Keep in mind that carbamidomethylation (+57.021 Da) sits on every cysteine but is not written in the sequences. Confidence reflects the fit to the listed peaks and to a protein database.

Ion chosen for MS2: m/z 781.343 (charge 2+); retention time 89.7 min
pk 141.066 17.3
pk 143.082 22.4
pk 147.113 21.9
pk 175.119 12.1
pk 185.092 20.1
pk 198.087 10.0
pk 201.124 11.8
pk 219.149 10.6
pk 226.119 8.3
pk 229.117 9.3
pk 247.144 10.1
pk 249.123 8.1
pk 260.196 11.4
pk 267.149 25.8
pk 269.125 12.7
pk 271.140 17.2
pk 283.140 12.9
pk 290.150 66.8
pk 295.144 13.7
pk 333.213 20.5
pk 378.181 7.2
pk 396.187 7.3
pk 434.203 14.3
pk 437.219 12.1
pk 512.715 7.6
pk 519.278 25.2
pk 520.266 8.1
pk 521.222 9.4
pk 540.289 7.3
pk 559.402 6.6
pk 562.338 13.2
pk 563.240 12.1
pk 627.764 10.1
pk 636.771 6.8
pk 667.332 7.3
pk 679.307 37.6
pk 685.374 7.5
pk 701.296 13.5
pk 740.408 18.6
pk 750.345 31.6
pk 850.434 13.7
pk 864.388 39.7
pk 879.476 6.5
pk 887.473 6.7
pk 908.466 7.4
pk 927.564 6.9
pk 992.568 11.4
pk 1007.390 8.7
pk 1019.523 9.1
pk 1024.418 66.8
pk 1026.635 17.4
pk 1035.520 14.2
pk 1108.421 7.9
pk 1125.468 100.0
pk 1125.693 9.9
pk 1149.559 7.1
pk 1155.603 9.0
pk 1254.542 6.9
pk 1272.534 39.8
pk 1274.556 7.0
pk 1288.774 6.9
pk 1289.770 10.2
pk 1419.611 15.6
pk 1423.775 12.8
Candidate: [+43.0058]-VFFTCNACGESVK
Confidence: 0.99
Chemical formula: C66H100N18O22S2 | Calculated mass: 1560.6701 Da | Intensity explained: 58% | Backbone bonds with an ion: 10 of 12 | Source protein: Cell growth-regulating nucleolar protein (LYAR, Q9NX58)
Peak annotations:
147.113	y1
333.213	y3
519.278	y5
679.307	y6
750.345	y7
864.388	y8
1024.418	y9
512.715	y9^2
1125.468	y10
563.240	y10^2
1272.534	y11
636.771	y11^2
1419.611	y12
143.082	b1
290.150	b2
437.219	b3
1007.390	y9-NH3
627.764	y11-H2O^2
701.296	y12-H2O^2
249.123	int(FT)
267.149	int(FF-CO)
295.144	int(FF)

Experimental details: The sample material stems from Homo sapiens. The sample: strain: NB4; material: cells; medium: RPMI-1640; method: label-free nanoLC-MS/MS, Q Exactive, Top10 HCD. The proteins had been digested by trypsin. Fragmentation type: HCD.